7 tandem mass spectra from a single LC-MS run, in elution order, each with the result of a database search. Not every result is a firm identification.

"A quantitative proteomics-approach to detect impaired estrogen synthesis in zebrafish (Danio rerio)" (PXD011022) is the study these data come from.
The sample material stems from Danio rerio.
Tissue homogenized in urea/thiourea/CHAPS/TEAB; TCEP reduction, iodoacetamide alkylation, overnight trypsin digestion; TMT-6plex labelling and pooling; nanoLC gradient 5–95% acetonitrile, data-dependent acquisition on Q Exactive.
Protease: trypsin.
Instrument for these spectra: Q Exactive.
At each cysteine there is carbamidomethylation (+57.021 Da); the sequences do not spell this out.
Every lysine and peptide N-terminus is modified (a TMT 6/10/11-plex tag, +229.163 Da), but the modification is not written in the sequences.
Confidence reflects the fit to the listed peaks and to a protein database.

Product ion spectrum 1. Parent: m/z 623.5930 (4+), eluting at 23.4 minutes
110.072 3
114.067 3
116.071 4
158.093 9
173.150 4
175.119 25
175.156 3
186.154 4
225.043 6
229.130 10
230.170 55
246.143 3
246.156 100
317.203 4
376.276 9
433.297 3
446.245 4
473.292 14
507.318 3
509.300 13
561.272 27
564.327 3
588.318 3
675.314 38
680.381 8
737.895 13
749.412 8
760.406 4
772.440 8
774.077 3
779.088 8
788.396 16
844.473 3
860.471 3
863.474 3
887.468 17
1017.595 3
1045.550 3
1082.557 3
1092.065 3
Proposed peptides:
1. SEDNIVKDDLADKDAR (prob. 99%)
Formula: C97[13C]12H182N25[15N]3O37 | Monoisotopic mass: 2490.3534 Da
Interpreted peaks: 175.119 is y1, 246.156 is y2, 1017.595 is y7, 509.300 is y7 2+, 317.203 is b1, 446.245 is b2, 561.272 is b3, 675.314 is b4, 788.396 is b5, 887.468 is b6, 680.381 is b8 2+, 737.895 is b9 2+, 749.412 is b14 3+, 158.093 is y1-NH3, 229.130 is y2-NH3, 760.406 is a5, 473.292 is internal KD, 588.318 is internal KDD, 230.170 is tag ion

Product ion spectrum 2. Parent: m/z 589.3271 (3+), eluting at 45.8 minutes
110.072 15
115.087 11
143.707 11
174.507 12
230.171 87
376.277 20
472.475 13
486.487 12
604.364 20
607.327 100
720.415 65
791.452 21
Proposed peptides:
1. DVYIQPTQDTK (prob. 65%)
Interpreted peaks: 376.277 is y1, 607.327 is b3, 720.415 is b4, 230.171 is tag ion

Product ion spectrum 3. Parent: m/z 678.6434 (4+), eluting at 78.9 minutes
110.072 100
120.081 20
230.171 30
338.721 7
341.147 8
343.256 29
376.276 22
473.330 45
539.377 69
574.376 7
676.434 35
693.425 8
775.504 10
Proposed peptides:
1. LPVHVPTGVASFPNELLHTPK (prob. 90%)
Formula: C121[13C]8H205N29[15N]2O32 | Monoisotopic mass: 2710.5576 Da
Interpreted peaks: 376.276 is y1, 473.330 is y2, 574.376 is y3, 343.256 is b1, 539.377 is b3, 676.434 is b4, 338.721 is b4 2+, 775.504 is b5, 693.425 is y4-H2O, 341.147 is internal PNE, 110.072 is imm. H, 120.081 is imm. F, 230.171 is tag ion

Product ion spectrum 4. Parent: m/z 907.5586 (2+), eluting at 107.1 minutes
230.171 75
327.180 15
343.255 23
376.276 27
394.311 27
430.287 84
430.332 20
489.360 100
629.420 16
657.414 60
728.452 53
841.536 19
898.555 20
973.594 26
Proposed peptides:
1. LSVQALGALAGDLK (prob. 99%)
Formula: C76[13C]8H146N18[15N]2O23 | Monoisotopic mass: 1813.1079 Da
Interpreted peaks: 376.276 is y1, 489.360 is y2, 973.594 is y8, 343.255 is b1, 430.287 is b2, 657.414 is b4, 728.452 is b5, 841.536 is b6, 898.555 is b7, 629.420 is a4, 230.171 is tag ion

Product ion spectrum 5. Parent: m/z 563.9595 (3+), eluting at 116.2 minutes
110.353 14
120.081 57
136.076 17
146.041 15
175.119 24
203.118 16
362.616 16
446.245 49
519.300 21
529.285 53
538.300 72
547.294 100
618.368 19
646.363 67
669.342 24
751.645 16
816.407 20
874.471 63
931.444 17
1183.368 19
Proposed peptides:
1. SETVLDFMYSLR (prob. 99%)
Formula: C73[13C]4H121N16[15N]O23S | Monoisotopic mass: 1688.8646 Da
Interpreted peaks: 175.119 is y1, 538.300 is y4, 669.342 is y5, 816.407 is y6, 931.444 is y7, 446.245 is b2, 547.294 is b3, 646.363 is b4, 874.471 is b6, 529.285 is b3-H2O, 519.300 is a3, 618.368 is a4, 120.081 is imm. F, 136.076 is imm. Y

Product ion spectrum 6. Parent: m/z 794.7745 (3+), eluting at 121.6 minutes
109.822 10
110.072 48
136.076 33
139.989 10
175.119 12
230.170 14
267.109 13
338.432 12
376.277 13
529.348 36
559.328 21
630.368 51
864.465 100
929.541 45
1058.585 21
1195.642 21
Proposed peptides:
1. EVTAYAPIIHEVVSDLLQR (prob. 90%)
Formula: C105[13C]4H177N26[15N]O32 | Monoisotopic mass: 2381.3158 Da
Interpreted peaks: 175.119 is y1, 529.348 is y4, 929.541 is y8, 1058.585 is y9, 1195.642 is y10, 559.328 is b3, 630.368 is b4, 864.465 is b6, 267.109 is internal HE, 110.072 is imm. H, 136.076 is imm. Y, 230.170 is tag ion

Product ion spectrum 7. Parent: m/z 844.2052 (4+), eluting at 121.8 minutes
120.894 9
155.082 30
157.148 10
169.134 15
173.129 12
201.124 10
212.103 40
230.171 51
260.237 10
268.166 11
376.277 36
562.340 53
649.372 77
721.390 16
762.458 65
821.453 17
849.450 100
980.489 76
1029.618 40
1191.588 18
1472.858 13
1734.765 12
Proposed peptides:
1. FICAQMPNPVLDSISIIDTPGILSGEK (prob. 90%)
Formula: C145[13C]8H251N33[15N]2O45S2 | Monoisotopic mass: 3372.8079 Da
Interpreted peaks: 376.277 is y1, 562.340 is y3, 649.372 is y4, 762.458 is y5, 1029.618 is y8, 721.390 is b4, 849.450 is b5, 980.489 is b6, 1191.588 is b8, 821.453 is a5, 155.082 is internal PG, 173.129 is internal SI-CO, 201.124 is internal SI, 212.103 is internal PN, 268.166 is internal PGI, 230.171 is tag ion